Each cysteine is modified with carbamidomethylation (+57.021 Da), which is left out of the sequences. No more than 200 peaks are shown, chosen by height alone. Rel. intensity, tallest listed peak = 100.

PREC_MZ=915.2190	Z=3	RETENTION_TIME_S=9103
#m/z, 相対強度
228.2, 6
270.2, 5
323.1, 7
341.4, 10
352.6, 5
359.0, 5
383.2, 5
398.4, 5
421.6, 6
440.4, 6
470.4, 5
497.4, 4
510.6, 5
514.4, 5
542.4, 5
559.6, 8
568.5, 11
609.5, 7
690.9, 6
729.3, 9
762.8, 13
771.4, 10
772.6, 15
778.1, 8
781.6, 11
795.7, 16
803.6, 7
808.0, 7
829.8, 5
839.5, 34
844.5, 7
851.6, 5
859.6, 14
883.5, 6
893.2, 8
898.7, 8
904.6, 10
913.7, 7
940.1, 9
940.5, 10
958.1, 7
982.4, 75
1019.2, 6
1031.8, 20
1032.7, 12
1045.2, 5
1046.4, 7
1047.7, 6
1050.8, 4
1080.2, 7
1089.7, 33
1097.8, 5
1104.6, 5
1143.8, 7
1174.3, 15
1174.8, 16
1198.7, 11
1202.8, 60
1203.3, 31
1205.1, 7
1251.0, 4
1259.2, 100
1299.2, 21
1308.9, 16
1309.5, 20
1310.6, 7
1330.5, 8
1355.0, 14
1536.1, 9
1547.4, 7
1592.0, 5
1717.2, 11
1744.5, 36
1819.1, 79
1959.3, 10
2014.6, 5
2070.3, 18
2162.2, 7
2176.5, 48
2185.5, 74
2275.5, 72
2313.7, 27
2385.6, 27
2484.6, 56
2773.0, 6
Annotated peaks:
y5 559.6
y11 1198.7
y13 1355.0
y14++ 771.4
y18++ 982.4
y19++ 1031.8
y20 2176.5
y21 2275.5
y24++ 1259.2
b3 341.4
b4 398.4
b6 568.5
b8 781.6
b17 1717.2
b21 2185.5
b21+++ 729.3
b22+++ 772.6
b23 2385.6
b24 2484.6
b18-H2O++ 898.7
Top candidate: KVLGAVNVPLIVWGVGNPQKDEAVLK
Probability correct: 0.99
Could also be: nothing close
Chemical formula: C127H211N33O34; Calculated mass: 2742.5796 Da; Mass error: +20.2 ppm; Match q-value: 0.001; Protein: Acetyl-CoA decarbonylase/synthase complex, subunit delta (cdhD, A0A975B9A4); Position in protein: 117-142; Protein's organism: Desulfonema limicola; Neutral mass: 2742.635 Da

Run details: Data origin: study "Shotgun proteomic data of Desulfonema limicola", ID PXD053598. Sample organism: Desulfonema limicola str. Jadebusen. Cleaved with trypsin. Mass spectrometer: Bruker Daltonics amaZon series. The fragment scans are low resolution (about ±0.5 m/z).